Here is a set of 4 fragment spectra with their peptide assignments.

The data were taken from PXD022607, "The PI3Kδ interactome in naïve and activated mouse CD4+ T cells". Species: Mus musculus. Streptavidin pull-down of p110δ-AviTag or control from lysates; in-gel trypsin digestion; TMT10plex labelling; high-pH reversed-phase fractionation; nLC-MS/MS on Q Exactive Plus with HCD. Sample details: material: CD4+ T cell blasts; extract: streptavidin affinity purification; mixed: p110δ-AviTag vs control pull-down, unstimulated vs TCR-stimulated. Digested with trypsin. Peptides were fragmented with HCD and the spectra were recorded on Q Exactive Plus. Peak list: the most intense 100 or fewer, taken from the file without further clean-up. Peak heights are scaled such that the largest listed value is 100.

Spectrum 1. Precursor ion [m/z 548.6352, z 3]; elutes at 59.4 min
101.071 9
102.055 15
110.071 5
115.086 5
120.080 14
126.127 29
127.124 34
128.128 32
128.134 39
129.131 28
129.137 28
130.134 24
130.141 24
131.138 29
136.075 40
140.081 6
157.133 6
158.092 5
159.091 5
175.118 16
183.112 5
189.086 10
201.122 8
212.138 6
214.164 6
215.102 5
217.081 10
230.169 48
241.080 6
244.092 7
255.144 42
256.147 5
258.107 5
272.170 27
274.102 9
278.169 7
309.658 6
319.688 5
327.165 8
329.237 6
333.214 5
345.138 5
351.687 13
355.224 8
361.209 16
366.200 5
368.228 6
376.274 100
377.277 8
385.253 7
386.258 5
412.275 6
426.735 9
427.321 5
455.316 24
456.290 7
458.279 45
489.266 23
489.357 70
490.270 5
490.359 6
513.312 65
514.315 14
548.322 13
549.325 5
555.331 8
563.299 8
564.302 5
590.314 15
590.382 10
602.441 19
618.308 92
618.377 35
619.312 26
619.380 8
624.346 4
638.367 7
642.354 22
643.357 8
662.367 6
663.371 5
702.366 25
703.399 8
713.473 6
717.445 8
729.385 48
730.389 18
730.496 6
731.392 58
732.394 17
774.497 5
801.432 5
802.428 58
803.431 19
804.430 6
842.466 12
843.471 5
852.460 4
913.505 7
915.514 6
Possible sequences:
1. (+229.16)-MQELALSEGALPR: 0.99
Fragment assignments: 101.071 is Imm-Q; 102.055 is Imm-E; 126.127 is tag reporter; 127.124 is tag reporter; 128.128 is tag reporter; 128.134 is tag reporter; 129.131 is tag reporter; 129.137 is tag reporter; 130.134 is tag reporter; 130.141 is tag reporter; 131.138 is tag reporter; 158.092 is y1-NH3; 175.118 is y1; 183.112 is internal-LS-H2O; 189.086 is internal-SE-CO; 201.122 is internal-LS; 217.081 is internal-SE; 230.169 is intact tag; 255.144 is y2-NH3; 256.147 is y2-NH3 iso1; 258.107 is internal-QE; 272.170 is y2; 274.102 is internal-SEG; 333.214 is a1; 345.138 is internal-SEGA; 361.209 is b1; 368.228 is y3-NH3; 385.253 is y3; 456.290 is y4; 489.266 is b2; 490.270 is b2 iso1; 513.312 is y5; 514.315 is y5 iso1; 590.314 is a3; 618.308 is b3; 619.312 is b3 iso1; 624.346 is y6-H2O; 642.354 is y6; 643.357 is y6 iso1; 703.399 is a4; 729.385 is y7; 730.389 is y7 iso1; 731.392 is b4; 732.394 is b4 iso1; 802.428 is b5; 803.431 is b5 iso1; 804.430 is b5 iso2; 842.466 is y8; 843.471 is y8 iso1; 913.505 is y9; 915.514 is b6

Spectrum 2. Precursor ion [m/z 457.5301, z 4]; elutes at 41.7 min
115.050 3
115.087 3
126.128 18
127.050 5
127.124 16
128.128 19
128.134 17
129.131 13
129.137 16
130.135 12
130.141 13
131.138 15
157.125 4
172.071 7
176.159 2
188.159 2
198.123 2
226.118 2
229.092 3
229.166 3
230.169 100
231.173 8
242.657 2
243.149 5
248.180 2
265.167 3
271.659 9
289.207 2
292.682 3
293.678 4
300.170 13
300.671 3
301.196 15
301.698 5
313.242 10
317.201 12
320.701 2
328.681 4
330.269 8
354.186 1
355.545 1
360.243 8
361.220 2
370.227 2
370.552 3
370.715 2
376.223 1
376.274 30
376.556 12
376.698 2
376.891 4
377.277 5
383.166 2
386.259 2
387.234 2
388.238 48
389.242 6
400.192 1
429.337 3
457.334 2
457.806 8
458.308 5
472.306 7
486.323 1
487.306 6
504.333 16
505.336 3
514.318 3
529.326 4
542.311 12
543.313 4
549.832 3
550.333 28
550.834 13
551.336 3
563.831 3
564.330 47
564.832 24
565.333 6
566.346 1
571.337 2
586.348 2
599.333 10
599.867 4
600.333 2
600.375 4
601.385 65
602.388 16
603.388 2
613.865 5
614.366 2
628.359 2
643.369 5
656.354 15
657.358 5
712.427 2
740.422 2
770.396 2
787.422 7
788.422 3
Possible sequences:
1. (+229.16)-SAPGGGNK(+229.16)VPQK(+229.16): 0.99
Fragment assignments: 115.050 is internal-GG; 126.128 is tag reporter; 127.124 is tag reporter; 128.128 is tag reporter; 128.134 is tag reporter; 129.131 is tag reporter; 129.137 is tag reporter; 130.135 is tag reporter; 130.141 is tag reporter; 131.138 is tag reporter; 172.071 is internal-GN; 198.123 is internal-PQ-CO; 226.118 is internal-PQ; 229.092 is internal-GGN; 230.169 is intact tag; 231.173 is intact tag iso1; 289.207 is a1; 292.682 is y3-NH3 2+; 301.196 is y3 2+; 301.698 is y3 2+ iso1; 317.201 is b1; 360.243 is a2; 370.227 is b2-H2O; 376.274 is y1; 383.166 is internal-PGGGN; 388.238 is b2; 389.242 is b2 iso1; 429.337 is internal-K(+229.16)V-CO; 457.334 is internal-K(+229.16)V; 472.306 is internal-NK(+229.16); 486.323 is y2-H2O; 487.306 is y2-NH3; 504.333 is y2; 505.336 is y2 iso1; 514.318 is a4; 529.326 is internal-GNK(+229.16); 542.311 is b4; 543.313 is b4 iso1; 564.330 is b8 2+; 564.832 is b8 2+ iso1; 565.333 is b8 2+ iso2; 571.337 is a5; 586.348 is internal-GGNK(+229.16); 599.333 is b5; 600.333 is b5 iso1; 601.385 is y3; 602.388 is y3 iso1; 603.388 is y3 iso2; 613.865 is b9 2+; 614.366 is b9 2+ iso1; 628.359 is a6; 656.354 is b6; 657.358 is b6 iso1; 740.422 is internal-PGGGNK(+229.16); 770.396 is b7

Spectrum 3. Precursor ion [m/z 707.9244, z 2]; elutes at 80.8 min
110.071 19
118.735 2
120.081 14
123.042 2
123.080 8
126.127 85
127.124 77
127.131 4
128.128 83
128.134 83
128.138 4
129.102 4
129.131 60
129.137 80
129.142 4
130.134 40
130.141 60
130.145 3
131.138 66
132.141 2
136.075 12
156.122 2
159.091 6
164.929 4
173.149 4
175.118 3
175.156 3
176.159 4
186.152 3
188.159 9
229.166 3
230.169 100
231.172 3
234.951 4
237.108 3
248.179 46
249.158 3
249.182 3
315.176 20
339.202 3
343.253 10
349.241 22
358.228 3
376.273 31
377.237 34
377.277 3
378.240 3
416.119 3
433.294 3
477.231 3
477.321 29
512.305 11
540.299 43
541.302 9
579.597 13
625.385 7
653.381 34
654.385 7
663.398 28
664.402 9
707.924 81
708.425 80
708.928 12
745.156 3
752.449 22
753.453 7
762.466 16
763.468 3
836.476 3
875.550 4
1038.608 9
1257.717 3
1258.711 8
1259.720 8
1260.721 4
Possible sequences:
1. (+229.16)-FYIVWTK(+229.16): 0.99
Fragment assignments: 120.081 is Imm-F; 126.127 is tag reporter; 127.124 is tag reporter; 127.131 is tag reporter; 128.128 is tag reporter; 128.134 is tag reporter; 128.138 is tag reporter; 129.131 is tag reporter; 129.137 is tag reporter; 129.142 is tag reporter; 130.134 is tag reporter; 130.141 is tag reporter; 130.145 is tag reporter; 131.138 is tag reporter; 132.141 is tag reporter iso1; 136.075 is Imm-Y; 159.091 is Imm-W; 230.169 is intact tag; 231.172 is intact tag iso1; 349.241 is a1; 376.273 is y1; 377.237 is b1; 377.277 is y1 iso1; 378.240 is b1 iso1; 477.321 is y2; 512.305 is a2; 540.299 is b2; 541.302 is b2 iso1; 625.385 is a3; 653.381 is b3; 654.385 is b3 iso1; 663.398 is y3; 664.402 is y3 iso1; 707.924 is parent 2+; 708.425 is parent 2+ iso1; 708.928 is parent 2+ iso2; 752.449 is b4; 753.453 is b4 iso1; 762.466 is y4; 763.468 is y4 iso1; 875.550 is y5; 1038.608 is y6

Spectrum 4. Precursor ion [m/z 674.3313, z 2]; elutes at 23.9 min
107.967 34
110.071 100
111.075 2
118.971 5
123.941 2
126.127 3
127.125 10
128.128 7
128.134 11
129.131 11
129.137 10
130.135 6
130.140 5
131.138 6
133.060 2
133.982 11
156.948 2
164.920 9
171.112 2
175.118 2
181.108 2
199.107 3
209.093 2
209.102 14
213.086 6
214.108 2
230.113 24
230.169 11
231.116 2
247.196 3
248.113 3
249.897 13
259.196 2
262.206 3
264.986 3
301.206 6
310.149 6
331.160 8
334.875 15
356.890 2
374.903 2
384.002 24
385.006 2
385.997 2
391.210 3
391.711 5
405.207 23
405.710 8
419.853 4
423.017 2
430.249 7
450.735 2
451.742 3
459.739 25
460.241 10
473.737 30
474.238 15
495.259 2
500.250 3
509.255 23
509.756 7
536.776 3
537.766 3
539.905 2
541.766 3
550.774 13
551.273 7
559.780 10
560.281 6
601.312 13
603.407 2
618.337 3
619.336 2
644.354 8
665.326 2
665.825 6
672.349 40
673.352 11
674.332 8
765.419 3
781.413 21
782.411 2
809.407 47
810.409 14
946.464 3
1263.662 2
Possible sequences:
1. (+229.16)-AEGGGAHHATPN: 0.99
Fragment assignments: 110.071 is Imm-H; 111.075 is Imm-H iso1; 126.127 is tag reporter; 127.125 is tag reporter; 128.128 is tag reporter; 128.134 is tag reporter; 129.131 is tag reporter; 129.137 is tag reporter; 130.135 is tag reporter; 130.140 is tag reporter; 131.138 is tag reporter; 133.060 is y1; 171.112 is internal-TP-CO; 181.108 is internal-AH-CO; 199.107 is internal-TP; 209.102 is internal-AH; 213.086 is y2-NH3; 230.113 is y2; 230.169 is intact tag; 231.116 is y2 iso1; 301.206 is b1; 310.149 is internal-HAT; 331.160 is y3; 405.207 is b7 2+; 405.710 is b7 2+ iso1; 430.249 is b2; 473.737 is b8 2+; 474.238 is b8 2+ iso1; 500.250 is b9-H2O 2+; 509.255 is b9 2+; 509.756 is b9 2+ iso1; 550.774 is b10-H2O 2+; 551.273 is b10-H2O 2+ iso1; 559.780 is b10 2+; 560.281 is b10 2+ iso1; 601.312 is b5; 644.354 is a6; 665.326 is parent-H2O 2+; 665.825 is parent-NH3 2+; 672.349 is b6; 673.352 is b6 iso1; 674.332 is parent 2+; 781.413 is a7; 782.411 is a7 iso1; 809.407 is b7; 810.409 is b7 iso1; 946.464 is b8